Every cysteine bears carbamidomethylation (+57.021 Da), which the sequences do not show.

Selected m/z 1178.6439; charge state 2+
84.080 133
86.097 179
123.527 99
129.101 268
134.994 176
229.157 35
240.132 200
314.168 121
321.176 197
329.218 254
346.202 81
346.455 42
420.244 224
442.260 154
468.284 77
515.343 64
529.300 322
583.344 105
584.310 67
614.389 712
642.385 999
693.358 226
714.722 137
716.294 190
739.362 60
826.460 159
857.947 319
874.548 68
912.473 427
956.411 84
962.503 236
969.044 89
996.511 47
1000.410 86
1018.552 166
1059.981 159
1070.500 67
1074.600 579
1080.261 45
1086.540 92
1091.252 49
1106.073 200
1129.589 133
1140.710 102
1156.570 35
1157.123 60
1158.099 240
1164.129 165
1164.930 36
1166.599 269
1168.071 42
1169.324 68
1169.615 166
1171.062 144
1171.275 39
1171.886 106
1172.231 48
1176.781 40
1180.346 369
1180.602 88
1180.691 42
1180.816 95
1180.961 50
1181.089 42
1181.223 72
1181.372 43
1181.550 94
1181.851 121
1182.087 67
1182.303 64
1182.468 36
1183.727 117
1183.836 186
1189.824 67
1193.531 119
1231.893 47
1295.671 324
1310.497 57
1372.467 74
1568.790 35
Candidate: SIKAEIPPCKEETNLIIVSSK
How sure: 0.90
Calculated mass: 2355.2719 Da | Precursor mass error: +0.6 ppm | Matched intensity: 38% | Bonds covered: 7 of 20 | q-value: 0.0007 | Measured neutral mass: 2355.273 Da
Assignments: 642.385: b6; 614.389: a6; 912.473: b16++; 529.300: b5; 857.947: y15++; 129.101: y1-H2O; 329.218: b3; 420.244: y4; 321.176: y3; 86.097: immonium L/I; 1018.552: b18++; 1169.615: precursor-H2O++; 84.080: immonium K-NH3; 314.168: int AEI; 996.511: b9

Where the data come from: The peptides come from proteins digested with trypsin. Spectra were acquired by CID fragmentation.